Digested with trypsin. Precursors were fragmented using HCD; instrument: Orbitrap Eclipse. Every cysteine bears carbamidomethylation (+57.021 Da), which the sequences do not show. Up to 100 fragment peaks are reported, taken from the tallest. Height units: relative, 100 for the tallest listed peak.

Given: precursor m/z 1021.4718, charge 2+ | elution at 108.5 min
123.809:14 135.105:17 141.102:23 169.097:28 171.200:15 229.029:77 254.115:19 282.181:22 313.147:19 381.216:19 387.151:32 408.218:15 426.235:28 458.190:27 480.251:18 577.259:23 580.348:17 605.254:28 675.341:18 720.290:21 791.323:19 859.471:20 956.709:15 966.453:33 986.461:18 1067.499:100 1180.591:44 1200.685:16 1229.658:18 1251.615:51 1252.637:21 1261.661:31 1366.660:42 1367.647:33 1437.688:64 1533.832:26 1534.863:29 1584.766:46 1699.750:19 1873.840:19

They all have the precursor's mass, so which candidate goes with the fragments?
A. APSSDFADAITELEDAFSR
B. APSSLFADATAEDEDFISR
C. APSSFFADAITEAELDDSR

Answer: A
The b and y ions that match come to 14 for A, 3 for B and 3 for C.

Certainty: firm, 99%
Ions assigned: y4 at 480.251, y8 at 966.453, y9 +T at 1067.499, y10 +I at 1180.591, y11 +A at 1251.615, y12 +D at 1366.660, y13 +A at 1437.688, y14 +F at 1584.766, y15 +D at 1699.750, y17 +SS at 1873.840, b2 +AP at 169.097, b5 +SSD at 458.190, b6 +F at 605.254, b8 +AD at 791.323, a2 at 141.102, a6 at 577.259, PSSD internal at 387.151